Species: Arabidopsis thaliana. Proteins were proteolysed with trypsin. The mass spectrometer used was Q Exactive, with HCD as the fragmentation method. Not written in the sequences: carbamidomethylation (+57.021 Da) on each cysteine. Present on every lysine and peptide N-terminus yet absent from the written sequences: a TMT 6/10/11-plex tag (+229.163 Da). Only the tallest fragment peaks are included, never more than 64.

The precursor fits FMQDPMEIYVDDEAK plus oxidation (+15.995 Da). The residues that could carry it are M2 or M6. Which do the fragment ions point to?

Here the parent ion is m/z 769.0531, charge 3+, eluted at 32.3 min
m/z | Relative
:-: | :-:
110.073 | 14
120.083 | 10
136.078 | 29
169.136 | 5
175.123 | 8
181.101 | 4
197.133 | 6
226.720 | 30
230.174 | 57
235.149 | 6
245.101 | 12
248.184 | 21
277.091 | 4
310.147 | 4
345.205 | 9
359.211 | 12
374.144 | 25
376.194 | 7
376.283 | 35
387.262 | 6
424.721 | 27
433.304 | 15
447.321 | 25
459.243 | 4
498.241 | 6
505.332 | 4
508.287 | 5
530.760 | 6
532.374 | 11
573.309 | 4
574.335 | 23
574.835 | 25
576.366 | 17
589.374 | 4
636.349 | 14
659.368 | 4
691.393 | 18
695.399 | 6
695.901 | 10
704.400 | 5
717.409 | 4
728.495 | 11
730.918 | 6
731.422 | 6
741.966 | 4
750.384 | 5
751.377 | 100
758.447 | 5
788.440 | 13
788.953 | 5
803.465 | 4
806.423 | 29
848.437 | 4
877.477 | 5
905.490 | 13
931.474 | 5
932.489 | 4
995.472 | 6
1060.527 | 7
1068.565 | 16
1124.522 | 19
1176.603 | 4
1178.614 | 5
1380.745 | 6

M6 is the site: FMQDPM(ox)EIYVDDEAK. Putting the modification on M6 matches b2 at 508.287, b3 at 636.349 and b4 at 751.377; putting it on M2 does not.

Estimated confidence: secure, 99%
Assignments: 376.28 is y1 | 447.32 is y2 | 576.37 is y3 | 691.39 is y4 | 806.42 is y5 | 905.49 is y6 | 1068.57 is y7 | 508.29 is b2 | 636.35 is b3 | 751.38 is b4 | 848.44 is b5 | 995.47 is b6 | 1124.52 is b7 | 931.47 is b6-CH4SO | 1060.53 is b7-CH4SO | 245.10 is internal PM(ox) | 277.09 is internal M(ox)E | 374.14 is internal PM(ox)E | 120.08 is immonium F | 136.08 is immonium Y | 230.17 is tag ion | 932.49 is b6-CH4SO 13C